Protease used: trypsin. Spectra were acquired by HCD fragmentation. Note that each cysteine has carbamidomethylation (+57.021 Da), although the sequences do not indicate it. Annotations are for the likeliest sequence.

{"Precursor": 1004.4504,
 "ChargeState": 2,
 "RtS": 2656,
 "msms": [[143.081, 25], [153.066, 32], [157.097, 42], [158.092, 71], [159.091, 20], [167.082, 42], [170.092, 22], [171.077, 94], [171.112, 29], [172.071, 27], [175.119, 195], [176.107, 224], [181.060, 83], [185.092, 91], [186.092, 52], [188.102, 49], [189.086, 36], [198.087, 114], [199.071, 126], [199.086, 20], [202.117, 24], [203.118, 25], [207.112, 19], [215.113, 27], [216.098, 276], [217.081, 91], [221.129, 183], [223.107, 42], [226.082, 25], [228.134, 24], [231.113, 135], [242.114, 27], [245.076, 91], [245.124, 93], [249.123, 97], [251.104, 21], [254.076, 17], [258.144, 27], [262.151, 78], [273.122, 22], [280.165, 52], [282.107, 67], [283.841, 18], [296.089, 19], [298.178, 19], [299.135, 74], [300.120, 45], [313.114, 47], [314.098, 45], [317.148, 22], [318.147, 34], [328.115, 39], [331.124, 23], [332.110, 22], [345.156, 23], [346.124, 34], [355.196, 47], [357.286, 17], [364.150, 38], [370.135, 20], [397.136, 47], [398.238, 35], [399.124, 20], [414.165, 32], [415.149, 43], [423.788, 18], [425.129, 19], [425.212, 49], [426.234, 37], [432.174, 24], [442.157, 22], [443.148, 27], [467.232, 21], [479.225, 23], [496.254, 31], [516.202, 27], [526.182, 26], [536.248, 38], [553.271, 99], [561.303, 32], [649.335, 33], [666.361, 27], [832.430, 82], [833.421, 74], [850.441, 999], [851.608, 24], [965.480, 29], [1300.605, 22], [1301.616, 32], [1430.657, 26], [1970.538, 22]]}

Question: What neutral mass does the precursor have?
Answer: 2006.886 Da = 2 × (m/z − 1.00728).

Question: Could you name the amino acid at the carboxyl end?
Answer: Arginine (R)

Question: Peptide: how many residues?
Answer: A total of 18 residues.

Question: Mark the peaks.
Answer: 175.119 -> y1 +R, 262.151 -> y2 +S, 425.212 -> y3 +Y, 496.254 -> y4 +A, 553.271 -> y5 +G, 666.361 -> y6 +I, 850.441 -> y8 +PS, 965.480 -> y9 +D, 1300.605 -> y12 +STF, 249.123 -> b2 +FT, 158.092 -> y1-NH3, 245.124 -> y2-NH3, 479.225 -> y4-NH3, 536.248 -> y5-NH3, 649.335 -> y6-NH3, 832.430 -> y8-H2O, 833.421 -> y8-NH3, 231.113 -> b2-H2O, 345.156 -> b3-H2O, 221.129 -> a2, 157.097 -> internal PS-CO, 167.082 -> internal PS-H2O, 171.077 -> internal ST-H2O, 171.112 -> internal IG, 185.092 -> internal PS, 188.102 -> internal TN-CO, 189.086 -> internal ST, 198.087 -> internal TN-H2O, 199.071 -> internal TD-H2O, 216.098 -> internal TN, 217.081 -> internal TD, 223.107 -> internal YS-CO, 245.076 -> internal DE, 251.104 -> internal YS, 258.144 -> internal SIG, 280.165 -> internal PSI-H2O, 282.107 -> internal DPS-H2O, 298.178 -> internal PSI, 299.135 -> internal TNT-H2O, 300.120 -> internal DPS, 313.114 -> internal NTD-H2O, 314.098 -> internal DES-H2O, 317.148 -> internal TNT, 328.115 -> internal TDE-H2O, 331.124 -> internal NTD, 332.110 -> internal DES, 346.124 -> internal TDE, 355.196 -> internal PSIG, 364.150 -> internal TFD, 426.234 -> internal PSIGA, 432.174 -> internal TNTD, 1301.616 -> y12 13C

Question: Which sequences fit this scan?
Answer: FTNTDESTFDPSIGAYSR
How sure: confident

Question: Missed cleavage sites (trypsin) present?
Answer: No site was missed.

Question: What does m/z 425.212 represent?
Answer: At m/z 425.212 the ion is y3, which denotes the last 3 residues (YSR), charge 1+.

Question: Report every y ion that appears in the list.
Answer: y1, y2, y3, y4, y5, y6, y8, y9 and y12.